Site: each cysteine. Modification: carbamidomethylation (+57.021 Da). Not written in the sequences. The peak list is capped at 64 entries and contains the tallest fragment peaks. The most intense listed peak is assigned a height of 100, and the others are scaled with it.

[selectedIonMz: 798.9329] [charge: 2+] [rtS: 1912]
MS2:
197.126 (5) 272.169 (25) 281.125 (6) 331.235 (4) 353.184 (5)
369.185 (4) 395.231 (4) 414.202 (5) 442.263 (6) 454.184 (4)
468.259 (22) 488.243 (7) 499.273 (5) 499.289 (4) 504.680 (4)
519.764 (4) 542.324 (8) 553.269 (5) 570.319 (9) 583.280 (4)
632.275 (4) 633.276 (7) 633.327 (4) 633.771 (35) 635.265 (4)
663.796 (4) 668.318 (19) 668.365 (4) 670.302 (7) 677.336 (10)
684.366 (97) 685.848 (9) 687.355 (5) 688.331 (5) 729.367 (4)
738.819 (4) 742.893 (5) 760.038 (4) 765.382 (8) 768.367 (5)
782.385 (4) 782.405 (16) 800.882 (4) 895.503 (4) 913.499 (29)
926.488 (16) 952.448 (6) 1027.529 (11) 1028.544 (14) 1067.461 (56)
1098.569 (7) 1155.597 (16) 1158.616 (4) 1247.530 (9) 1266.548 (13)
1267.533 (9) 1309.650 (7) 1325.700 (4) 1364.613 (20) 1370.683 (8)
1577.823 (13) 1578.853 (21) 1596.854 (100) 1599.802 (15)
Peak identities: 272.17 = y2+ | 369.19 = y3-H2O+ | 442.26 = b4+ | 488.24 = y4+ | 499.29 = b5+ | 542.32 = a6+ | 570.32 = b6+ | 633.33 = y12-H2O++ | 677.34 = y13-NH3++ | 684.37 = y6+ | 685.85 = y13++ | 782.41 = b8-H2O+ | 913.50 = b9+ | 926.49 = y8+ | 1027.53 = y9+ | 1098.57 = y10+ | 1155.60 = y11+ | 1325.70 = b13+ | 1370.68 = y13+ | 1596.85 = precursor+
First choice: LLSQGATELPVTDPR
ID confidence: very strong, 99%
Other contenders: none in contention
Mods: none
Theoretical neutral mass: 1595.8519 Da
Error: -0.4 ppm
Organism: Caulobacter vibrioides
Residues whose order the peaks leave open: S3-Q4, E8-L9, P10-V11, T12-D13, P14-R15

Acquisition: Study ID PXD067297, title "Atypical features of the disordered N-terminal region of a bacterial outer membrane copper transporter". Taxon: Caulobacter vibrioides NA1000. Conditions of this sample: strain: NA1000; medium: PYE. Protein digestion was performed with trypsin. Instrument: timsTOF Pro.